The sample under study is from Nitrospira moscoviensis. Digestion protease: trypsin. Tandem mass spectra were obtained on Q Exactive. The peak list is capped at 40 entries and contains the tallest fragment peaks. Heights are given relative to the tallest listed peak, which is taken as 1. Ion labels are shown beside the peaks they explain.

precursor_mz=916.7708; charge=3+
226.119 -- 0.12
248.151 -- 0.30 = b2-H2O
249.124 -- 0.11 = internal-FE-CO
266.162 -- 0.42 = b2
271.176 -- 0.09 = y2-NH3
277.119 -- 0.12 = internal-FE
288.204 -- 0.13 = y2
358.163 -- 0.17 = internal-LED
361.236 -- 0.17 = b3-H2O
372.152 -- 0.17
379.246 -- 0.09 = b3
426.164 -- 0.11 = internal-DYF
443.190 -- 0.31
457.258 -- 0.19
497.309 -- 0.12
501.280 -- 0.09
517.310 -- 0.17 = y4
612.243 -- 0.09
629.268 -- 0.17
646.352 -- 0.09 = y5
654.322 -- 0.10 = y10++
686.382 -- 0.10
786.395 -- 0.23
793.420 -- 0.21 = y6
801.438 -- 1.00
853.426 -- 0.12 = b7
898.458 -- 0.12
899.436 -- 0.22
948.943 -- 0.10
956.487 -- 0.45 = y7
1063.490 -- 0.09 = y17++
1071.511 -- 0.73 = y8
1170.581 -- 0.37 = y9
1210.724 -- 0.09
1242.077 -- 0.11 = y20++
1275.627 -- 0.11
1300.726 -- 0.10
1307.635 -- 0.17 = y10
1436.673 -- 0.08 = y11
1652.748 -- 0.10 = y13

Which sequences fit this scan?
  HKLEDMVKDSEEHVDYFETQLR 99%

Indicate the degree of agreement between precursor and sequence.
Expected m/z 916.7693; deviation +1.6 ppm.